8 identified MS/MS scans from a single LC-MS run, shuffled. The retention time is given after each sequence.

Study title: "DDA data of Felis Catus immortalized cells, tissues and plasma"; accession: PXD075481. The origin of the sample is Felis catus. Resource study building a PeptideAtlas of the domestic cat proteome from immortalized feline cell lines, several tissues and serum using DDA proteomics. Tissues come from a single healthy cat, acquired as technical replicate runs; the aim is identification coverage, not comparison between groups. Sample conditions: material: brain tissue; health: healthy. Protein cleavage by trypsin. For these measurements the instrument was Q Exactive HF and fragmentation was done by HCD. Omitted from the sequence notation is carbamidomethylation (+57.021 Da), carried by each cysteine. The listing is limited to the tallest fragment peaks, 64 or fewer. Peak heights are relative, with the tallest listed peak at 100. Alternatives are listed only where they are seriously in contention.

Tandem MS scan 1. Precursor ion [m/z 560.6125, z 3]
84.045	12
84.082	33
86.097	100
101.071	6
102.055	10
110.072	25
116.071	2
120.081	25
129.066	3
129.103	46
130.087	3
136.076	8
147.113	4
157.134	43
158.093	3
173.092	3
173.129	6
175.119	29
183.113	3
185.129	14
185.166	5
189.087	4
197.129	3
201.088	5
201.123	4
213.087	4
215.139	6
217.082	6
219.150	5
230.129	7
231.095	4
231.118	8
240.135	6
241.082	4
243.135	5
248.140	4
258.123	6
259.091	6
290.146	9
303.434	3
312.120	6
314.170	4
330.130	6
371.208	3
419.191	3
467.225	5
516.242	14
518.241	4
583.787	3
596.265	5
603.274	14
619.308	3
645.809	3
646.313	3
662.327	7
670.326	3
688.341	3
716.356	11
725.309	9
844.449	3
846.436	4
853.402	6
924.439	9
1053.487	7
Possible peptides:
- ALEEALEAKEEYER (confidence 99%)
Interpreted peaks: 86.10 imm. L/I; 157.13 a_2; 84.08 imm. K-NH3; 175.12 y_1; 185.13 b_2; 84.05 imm. E-H2O; 102.06 imm. E; 725.31 y_5; 924.44 y_7; 136.08 imm. Y; 1053.49 y_8; 259.09 int EE; 215.14 int LE-CO; 853.40 y_6; 330.13 int EEA; 312.12 int EEA-H2O; 243.14 int LE; 596.27 y_4; 201.09 int EA; 467.23 y_3; 314.17 b_3; 241.08 int EE-H2O; 518.24 y_8-H2O++; 173.09 int EA-CO; 158.09 y_1-NH3; 619.31 y_10++; 583.79 y_9++
Likely co-fragmented peptide: QFLSETEKLSPEDR (3+), giving 290.15 y_2; 419.19 y_3; 516.24 y_4; 603.27 y_5; 716.36 y_6; 844.45 y_7
Recorded at 46.8 min

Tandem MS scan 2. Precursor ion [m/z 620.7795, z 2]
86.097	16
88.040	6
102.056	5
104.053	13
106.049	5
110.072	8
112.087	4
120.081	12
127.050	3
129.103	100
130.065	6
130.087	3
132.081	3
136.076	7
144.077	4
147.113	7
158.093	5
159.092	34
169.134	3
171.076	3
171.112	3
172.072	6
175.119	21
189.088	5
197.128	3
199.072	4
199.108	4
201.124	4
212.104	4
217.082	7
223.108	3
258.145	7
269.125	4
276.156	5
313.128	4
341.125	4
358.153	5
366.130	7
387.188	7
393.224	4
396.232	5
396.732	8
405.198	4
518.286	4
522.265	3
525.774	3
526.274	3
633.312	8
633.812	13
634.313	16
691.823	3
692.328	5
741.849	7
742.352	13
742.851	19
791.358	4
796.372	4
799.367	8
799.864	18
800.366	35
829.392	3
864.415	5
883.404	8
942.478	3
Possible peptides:
- NGWSYDIEEK (confidence 99%)
Interpreted peaks: 129.10 y_1-H2O; 159.09 imm. W; 86.10 imm. L/I; 883.40 y_7; 633.31 y_5; 147.11 y_1; 366.13 int SYD; 387.19 y_3-H2O; 258.15 y_2-H2O; 136.08 imm. Y; 172.07 b_2; 88.04 imm. D; 102.06 imm. E; 276.16 y_2; 358.15 b_3; 518.29 y_4; 405.20 y_3; 796.37 y_6; 144.08 a_2; 341.13 b_3-NH3; 130.09 y_1-NH3
Recorded at 48.1 min

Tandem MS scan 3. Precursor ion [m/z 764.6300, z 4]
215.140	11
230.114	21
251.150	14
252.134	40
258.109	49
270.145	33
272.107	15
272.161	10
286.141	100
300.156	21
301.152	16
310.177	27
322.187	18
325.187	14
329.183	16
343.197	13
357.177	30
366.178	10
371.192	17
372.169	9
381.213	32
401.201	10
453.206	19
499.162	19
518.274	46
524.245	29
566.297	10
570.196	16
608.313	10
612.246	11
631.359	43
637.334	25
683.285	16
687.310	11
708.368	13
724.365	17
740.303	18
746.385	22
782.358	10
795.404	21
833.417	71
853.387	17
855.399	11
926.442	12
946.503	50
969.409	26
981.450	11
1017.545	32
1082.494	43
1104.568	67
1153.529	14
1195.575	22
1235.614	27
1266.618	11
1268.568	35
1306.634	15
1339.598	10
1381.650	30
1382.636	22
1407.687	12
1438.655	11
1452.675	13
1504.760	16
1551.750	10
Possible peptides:
- VADALTQAVAHMDDLPTAMSALSDLHAYK (confidence 99%)
Interpreted peaks: 286.14 b_3; 833.42 y_7; 1104.57 y_10; 946.50 y_8; 258.11 int ADA; 518.27 y_4; 631.36 y_5; 252.13 int PTA-H2O; 270.15 int PTA; 1017.55 y_9; 381.21 y_3; 357.18 b_4; 310.18 y_2; 1235.61 y_11; 746.39 y_6; 300.16 int DAL; 230.11 int TQ; 499.16 int HMDD; 322.19 int LHA; 371.19 int ADAL; 329.18 a_4; 301.15 int TQA; 1504.76 y_14; 1306.63 y_12; 325.19 int LTQ-H2O; 251.15 int LH; 343.20 int LTQ; 1407.69 y_13; 1438.66 b_14; 215.14 int LT; 981.45 y_18-NH3++; 401.20 int DALT; 366.18 int DLH; 272.16 int SAL; 1551.75 b_15; 372.17 int HAY
Recorded at 133.3 min

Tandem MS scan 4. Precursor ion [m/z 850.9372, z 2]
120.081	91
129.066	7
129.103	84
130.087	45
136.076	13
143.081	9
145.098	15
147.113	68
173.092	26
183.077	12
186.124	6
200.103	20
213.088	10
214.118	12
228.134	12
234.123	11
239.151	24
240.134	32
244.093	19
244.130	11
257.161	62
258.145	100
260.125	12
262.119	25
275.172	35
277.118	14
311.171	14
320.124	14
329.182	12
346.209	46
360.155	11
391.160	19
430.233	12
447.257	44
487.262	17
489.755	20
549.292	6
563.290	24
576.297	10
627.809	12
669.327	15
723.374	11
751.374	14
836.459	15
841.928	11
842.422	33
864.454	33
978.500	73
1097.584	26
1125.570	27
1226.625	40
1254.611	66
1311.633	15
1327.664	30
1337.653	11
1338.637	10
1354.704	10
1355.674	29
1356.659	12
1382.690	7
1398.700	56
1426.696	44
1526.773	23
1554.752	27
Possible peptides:
- AATSRYTLNFETAQK (confidence 99%)
Interpreted peaks: 258.15 y_2-NH3; 120.08 imm. F; 129.10 y_1-H2O; 978.50 b_9; 147.11 y_1; 1254.61 b_11; 257.16 y_2-H2O; 1398.70 a_13; 346.21 y_3; 130.09 y_1-NH3; 1426.70 b_13; 447.26 y_4; 1226.63 a_11; 275.17 y_2; 842.42 precursor-NH3++; 864.45 b_8; 1327.66 a_12; 1355.67 b_12; 1125.57 b_10; 1554.75 b_14; 173.09 int AT; 262.12 int NF; 563.29 b_10++; 489.76 b_9++; 200.10 int AQ; 391.16 int NFE; 487.26 b_5; 836.46 a_8; 669.33 b_12-H2O++; 145.10 int AT-CO; 277.12 int FE; 751.37 b_7; 136.08 imm. Y; 228.13 int LN; 260.13 int ATS; 329.18 y_3-NH3; 430.23 y_4-NH3; 627.81 b_11++; 723.37 y_6; 244.13 b_3; 234.12 int NF-CO; 841.93 precursor-H2O++; 1337.65 b_12-H2O; 576.30 y_5; 1338.64 b_12-NH3; 143.08 b_2
Recorded at 43.7 min

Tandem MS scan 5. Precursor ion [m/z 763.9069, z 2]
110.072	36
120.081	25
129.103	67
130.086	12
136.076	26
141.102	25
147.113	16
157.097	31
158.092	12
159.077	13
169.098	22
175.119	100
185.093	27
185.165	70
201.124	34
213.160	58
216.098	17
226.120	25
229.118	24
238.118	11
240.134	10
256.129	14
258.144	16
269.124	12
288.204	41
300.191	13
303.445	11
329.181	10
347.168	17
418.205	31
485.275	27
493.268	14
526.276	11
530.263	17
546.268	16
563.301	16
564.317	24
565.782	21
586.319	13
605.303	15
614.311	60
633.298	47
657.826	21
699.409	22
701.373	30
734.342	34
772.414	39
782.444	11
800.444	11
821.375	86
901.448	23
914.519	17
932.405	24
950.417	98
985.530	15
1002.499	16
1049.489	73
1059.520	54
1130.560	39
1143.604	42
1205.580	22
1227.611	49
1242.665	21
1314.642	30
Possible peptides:
- VLSPAGTEAHFELR (confidence 99%)
Interpreted peaks: 175.12 y_1; 185.17 a_2; 614.31 y_11++; 213.16 b_2; 1059.52 y_9; 1227.61 y_11; 288.20 y_2; 1130.56 y_10; 772.41 y_6; 110.07 imm. H; 201.12 int LS; 157.10 int SP-CO; 701.37 y_5; 1314.64 y_12; 185.09 int SP; 226.12 int PAG; 120.08 imm. F; 141.10 int PA-CO; 564.32 y_4; 901.45 y_7; 169.10 int PA; 565.78 y_10++; 657.83 y_12++; 530.26 y_9++; 1002.50 y_8; 605.30 y_11-H2O++; 256.13 int SPA; 159.08 int GT; 300.19 b_3; 158.09 y_1-NH3; 238.12 int SPA-H2O
Likely co-fragmented peptide: KAEGVTLTNATGVVESTSQAGDR (3+), giving 329.18 b_3; 347.17 y_3; 418.21 y_4; 485.28 b_5; 586.32 b_6; 633.30 y_6; 734.34 y_7; 821.38 y_8; 950.42 y_9; 985.53 b_10; 1049.49 y_10; 1143.60 b_12; 1205.58 y_12; 1242.67 b_13
Recorded at 52.4 min

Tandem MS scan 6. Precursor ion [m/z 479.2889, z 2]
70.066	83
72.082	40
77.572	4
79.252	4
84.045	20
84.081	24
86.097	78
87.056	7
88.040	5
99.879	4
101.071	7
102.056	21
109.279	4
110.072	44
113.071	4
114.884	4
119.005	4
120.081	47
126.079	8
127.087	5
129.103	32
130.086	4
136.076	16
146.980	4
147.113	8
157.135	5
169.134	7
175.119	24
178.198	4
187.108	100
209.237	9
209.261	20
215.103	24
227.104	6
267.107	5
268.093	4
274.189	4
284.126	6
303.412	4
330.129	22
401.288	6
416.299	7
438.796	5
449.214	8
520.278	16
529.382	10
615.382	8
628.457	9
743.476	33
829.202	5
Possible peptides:
- DVDVILRK (confidence 98%)
Interpreted peaks: 187.11 a_2; 86.10 imm. L/I; 72.08 imm. V; 743.48 y_6; 129.10 y_1-H2O; 215.10 b_2; 84.08 imm. K-NH3; 330.13 b_3; 529.38 y_4; 628.46 y_5; 147.11 y_1; 416.30 y_3; 88.04 a_1; 130.09 y_1-NH3
Recorded at 29.2 min

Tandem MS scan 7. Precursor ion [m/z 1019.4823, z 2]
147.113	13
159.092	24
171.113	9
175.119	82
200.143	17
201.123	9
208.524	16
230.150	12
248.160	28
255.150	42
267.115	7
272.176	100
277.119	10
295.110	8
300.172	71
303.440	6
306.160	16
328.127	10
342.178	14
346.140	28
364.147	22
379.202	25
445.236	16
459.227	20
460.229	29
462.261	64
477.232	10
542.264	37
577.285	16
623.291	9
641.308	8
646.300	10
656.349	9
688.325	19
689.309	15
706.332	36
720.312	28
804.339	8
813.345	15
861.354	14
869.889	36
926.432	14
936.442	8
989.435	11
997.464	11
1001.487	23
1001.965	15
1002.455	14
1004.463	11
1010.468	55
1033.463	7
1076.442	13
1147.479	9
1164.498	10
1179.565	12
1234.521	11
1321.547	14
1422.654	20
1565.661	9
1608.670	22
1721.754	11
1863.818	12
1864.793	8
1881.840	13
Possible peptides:
- WLLGETSSASQGDEDMRR (confidence 99%)
Interpreted peaks: 272.18 a_2; 175.12 y_1; 300.17 b_2; 462.26 y_3; 1010.47 precursor-H2O++; 869.89 y_16++; 706.33 y_5; 720.31 y_13++; 159.09 imm. W; 1608.67 y_15-NH3; 688.33 y_5-H2O; 445.24 y_3-NH3; 577.29 y_4; 689.31 y_5-NH3; 813.35 y_15++; 926.43 y_17++; 861.35 y_7-NH3; 1321.55 y_12-NH3; 1076.44 y_9-NH3; 1863.82 b_17; 1721.75 y_16-NH3; 1234.52 y_11-NH3; 1164.50 y_10; 171.11 int LG; 1147.48 y_10-NH3; 804.34 y_6-NH3
Recorded at 52.0 min

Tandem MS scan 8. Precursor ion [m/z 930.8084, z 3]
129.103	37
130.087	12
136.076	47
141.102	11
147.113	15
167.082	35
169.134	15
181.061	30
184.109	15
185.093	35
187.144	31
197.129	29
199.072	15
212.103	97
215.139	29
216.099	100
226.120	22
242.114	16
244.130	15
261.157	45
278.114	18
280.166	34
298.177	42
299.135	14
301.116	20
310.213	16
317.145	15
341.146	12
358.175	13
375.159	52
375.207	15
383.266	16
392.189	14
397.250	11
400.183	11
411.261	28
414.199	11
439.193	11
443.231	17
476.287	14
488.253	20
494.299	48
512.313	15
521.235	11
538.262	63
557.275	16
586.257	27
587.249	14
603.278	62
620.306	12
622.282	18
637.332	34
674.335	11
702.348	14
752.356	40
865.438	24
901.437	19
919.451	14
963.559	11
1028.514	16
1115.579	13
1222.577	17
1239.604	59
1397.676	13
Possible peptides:
- SQTTGFPSLITIFSAPNYLDVYNNK (confidence 99%)
Interpreted peaks: 216.10 b_2; 212.10 int PN; 538.26 y_4; 603.28 int PNYLD; 1239.60 y_10; 136.08 imm. Y; 261.16 y_2; 298.18 int PSL; 752.36 y_6; 129.10 y_1-H2O; 167.08 int PS-H2O; 185.09 int PS; 637.33 y_5; 280.17 int PSL-H2O; 187.14 int IT-CO; 197.13 int IT-H2O; 215.14 int IT; 411.26 int PSLI; 865.44 y_7; 488.25 int PNYL; 901.44 b_9-H2O; 278.11 int NY; 622.28 b_6; 1222.58 y_10-NH3; 1028.51 y_8; 184.11 int PN-CO; 317.15 b_3; 199.07 b_2-NH3; 244.13 y_2-NH3; 147.11 y_1; 299.14 b_3-H2O; 702.35 int PNYLDV; 919.45 b_9; 1115.58 b_11-H2O; 1397.68 y_12; 358.18 y_3-NH3; 620.31 y_10++; 130.09 y_1-NH3; 400.18 b_4-H2O; 521.24 y_4-NH3
Recorded at 152.6 min